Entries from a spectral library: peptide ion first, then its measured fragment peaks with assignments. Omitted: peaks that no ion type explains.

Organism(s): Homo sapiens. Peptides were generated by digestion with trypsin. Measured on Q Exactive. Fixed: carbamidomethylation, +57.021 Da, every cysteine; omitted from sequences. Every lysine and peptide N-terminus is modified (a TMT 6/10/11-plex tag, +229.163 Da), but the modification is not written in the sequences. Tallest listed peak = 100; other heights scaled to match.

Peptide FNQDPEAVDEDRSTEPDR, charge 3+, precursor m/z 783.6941
112.09	10	R-NH3 immonium
120.08	16	F immonium
158.09	15	y_1-NH3
175.12	100	y_1
185.09	6	int(DP-CO)
199.11	16	int(PE-CO)
213.09	12	int(DP)
227.10	27	int(PE)
230.17	77	intact tag
243.11	8	int(NQ)
245.08	5	int(DE)
298.14	15	int(PEA)
349.24	12	a_1
370.17	16	y_3-NH3
377.24	16	b_1
387.20	40	y_3
430.71	10	y_7++
488.23	6	y_8++
491.28	14	b_2
552.75	18	y_9++
591.34	8	a_3
619.34	12	b_3
686.31	10	y_6-H2O
695.32	6	y_12++
695.82	8	y_12++ M+1
704.32	12	y_6
717.34	6	b_4-NH3
734.37	79	b_4
799.86	5	y_14-NH3++
808.36	18	y_14++
843.40	5	y_7-NH3
960.46	9	b_6
1202.49	7	y_10-NH3
Probability: 90%

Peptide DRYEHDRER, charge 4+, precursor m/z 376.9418
110.07	100	H immonium
112.09	30	R-NH3 immonium
136.08	43	Y immonium
175.12	51	y_1
230.17	15	intact tag
230.63	34	y_3++
251.15	16	b_2++
253.09	9	int(HD)
286.15	8	y_2-H2O
287.13	7	y_2-NH3
288.15	16	y_4++
304.16	15	y_2
345.20	11	b_1
348.17	18	y_5-NH3++
356.68	17	y_5++
372.69	10	prec-NH3++++
397.20	8	b_4++
412.19	14	y_6-H2O++
558.26	21	y_4-NH3
Probability: 99%

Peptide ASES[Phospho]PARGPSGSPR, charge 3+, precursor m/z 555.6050
112.09	34	R-NH3 immonium
158.09	23	y_1-NH3
175.12	64	y_1
230.17	53	intact tag
255.14	41	y_2-NH3
272.17	16	y_2
301.21	22	b_1
388.24	22	b_2
455.75	9	b_7-H3PO4++
489.29	19	a_3
491.26	62	y_10++
503.26	21	y_5
517.28	22	b_3
522.94	100	prec-H3PO4+++
586.30	63	b_4-H3PO4
600.31	28	y_6
639.32	9	y_7-H2O
648.33	22	b_12-H3PO4++
657.33	63	y_7
754.39	10	b_6-H3PO4
796.40	12	y_8-NH3
867.44	9	y_9-NH3
Probability: 99%